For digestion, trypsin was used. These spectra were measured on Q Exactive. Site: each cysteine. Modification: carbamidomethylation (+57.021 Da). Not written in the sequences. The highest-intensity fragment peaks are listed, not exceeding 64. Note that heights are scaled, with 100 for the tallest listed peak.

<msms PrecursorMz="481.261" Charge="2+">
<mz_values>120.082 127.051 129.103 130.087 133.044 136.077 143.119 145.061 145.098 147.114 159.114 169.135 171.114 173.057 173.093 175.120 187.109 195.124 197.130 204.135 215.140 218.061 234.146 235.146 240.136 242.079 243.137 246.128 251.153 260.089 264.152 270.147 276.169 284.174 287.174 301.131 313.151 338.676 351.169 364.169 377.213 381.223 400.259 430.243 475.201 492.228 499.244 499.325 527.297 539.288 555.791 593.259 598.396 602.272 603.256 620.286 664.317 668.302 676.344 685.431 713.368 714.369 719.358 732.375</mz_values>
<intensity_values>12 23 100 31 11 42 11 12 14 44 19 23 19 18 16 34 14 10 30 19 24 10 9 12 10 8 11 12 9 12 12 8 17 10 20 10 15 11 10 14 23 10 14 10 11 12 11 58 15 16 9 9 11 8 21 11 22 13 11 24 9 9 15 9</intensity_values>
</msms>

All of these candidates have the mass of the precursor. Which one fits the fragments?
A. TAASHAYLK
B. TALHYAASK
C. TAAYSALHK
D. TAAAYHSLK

Choice B, TALHYAASK. Count the b and y ions that match: 2 for A, 7 for B, 3 for C and 2 for D.

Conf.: very high
Fragment ions: 129.103 y1-H2O | 147.114 y1 | 136.077 immonium Y | 130.087 y1-NH3 | 287.174 y3-H2O | 173.093 b2 | 539.288 y5 | 145.098 a2 | 676.344 y6 | 338.676 y6++ | 234.146 y2 | 270.147 y5++